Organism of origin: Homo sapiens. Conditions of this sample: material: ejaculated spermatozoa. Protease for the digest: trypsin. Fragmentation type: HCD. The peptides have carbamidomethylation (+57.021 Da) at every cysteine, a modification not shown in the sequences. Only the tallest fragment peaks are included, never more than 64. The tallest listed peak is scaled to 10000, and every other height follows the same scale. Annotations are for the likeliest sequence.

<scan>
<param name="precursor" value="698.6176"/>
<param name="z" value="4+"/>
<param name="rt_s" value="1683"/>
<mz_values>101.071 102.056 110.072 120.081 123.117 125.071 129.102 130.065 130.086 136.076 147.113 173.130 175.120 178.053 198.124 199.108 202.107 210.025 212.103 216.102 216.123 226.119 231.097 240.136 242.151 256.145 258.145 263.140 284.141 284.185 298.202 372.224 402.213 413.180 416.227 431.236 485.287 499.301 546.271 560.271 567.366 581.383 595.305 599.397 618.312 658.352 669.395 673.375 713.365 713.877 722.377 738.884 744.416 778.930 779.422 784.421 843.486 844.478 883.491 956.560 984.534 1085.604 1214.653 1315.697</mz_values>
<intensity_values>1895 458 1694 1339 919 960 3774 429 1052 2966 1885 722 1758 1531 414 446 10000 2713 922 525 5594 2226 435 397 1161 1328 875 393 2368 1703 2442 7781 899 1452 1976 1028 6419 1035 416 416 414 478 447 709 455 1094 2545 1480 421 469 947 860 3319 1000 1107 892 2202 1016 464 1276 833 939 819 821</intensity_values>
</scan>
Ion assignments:
175.120,y1
431.236,y3
216.123,y3++
673.375,y5
744.416,y6
843.486,y7
956.560,y8
1085.604,y9
1214.653,y10
1315.697,y11
658.352,y11++
722.377,y12++
778.930,y13++
618.312,b12++
738.884,b14++
713.877,y12-NH3++
560.271,b11-NH3++
101.071,immonium Q
102.056,immonium E
136.076,immonium Y
Proposed peptide: GRKQGGSQSSYVLQTEELVANKQQR [fairly confident, 90%]
Modified residues: none
Chemical formula: C116H195N39O41
Error: +1.4 ppm
Backbone bonds with an ion: 11 of 24
Source protein: Semenogelin-1 (SEMG1, P04279)
Position in protein: 184-208
Measured neutral mass: 2790.441 Da